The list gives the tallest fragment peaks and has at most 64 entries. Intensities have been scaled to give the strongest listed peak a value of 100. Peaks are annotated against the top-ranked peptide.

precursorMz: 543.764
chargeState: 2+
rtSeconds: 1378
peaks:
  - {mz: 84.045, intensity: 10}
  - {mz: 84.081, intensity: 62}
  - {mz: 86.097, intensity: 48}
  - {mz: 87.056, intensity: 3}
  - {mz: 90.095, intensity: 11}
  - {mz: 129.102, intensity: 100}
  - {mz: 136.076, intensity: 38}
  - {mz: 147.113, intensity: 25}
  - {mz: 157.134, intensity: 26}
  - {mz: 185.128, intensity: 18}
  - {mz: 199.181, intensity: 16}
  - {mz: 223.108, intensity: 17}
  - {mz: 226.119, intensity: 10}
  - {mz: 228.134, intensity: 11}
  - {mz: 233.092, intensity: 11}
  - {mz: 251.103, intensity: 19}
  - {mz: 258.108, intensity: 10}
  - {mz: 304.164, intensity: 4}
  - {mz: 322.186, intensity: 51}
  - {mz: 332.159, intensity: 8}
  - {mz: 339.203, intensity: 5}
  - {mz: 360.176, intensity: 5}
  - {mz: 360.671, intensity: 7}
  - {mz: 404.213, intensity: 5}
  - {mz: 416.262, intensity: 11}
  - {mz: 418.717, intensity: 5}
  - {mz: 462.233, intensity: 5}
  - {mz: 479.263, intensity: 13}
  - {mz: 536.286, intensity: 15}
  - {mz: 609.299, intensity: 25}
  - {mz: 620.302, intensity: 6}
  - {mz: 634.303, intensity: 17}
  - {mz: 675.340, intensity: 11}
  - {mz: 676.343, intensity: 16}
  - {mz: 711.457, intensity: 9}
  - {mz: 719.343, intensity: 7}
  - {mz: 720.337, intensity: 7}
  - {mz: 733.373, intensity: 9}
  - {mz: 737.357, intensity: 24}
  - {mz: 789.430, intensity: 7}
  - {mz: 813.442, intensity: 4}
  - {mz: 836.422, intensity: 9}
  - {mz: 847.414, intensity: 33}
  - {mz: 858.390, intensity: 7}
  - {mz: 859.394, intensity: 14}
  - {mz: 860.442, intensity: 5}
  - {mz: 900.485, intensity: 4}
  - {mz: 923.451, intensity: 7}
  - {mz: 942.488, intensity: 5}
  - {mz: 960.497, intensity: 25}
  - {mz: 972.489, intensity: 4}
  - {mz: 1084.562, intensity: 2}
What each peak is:
185.128 → y1 +R[Label:13C(6)15N(4)]
339.203 → y3 +GP
859.394 → y7
972.489 → y8 +I
228.134 → b2 +NI
87.056 → a1
84.045 → immonium Q-NH3
86.097 → immonium L/I
136.076 → immonium Y
Proposed peptides:
1. NINYQDGPR[Label:13C(6)15N(4)] | 45%
Precursor neutral mass: 1085.513 Da

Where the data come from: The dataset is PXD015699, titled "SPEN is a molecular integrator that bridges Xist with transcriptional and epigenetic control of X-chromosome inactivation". Sample source (organism): Mus musculus. The sample: material: nuclear extract; extract: GFP-trap immunoprecipitate. Digestion of the proteins employed trypsin. The instrument in this experiment was Q Exactive HF-X; ions were fragmented by HCD.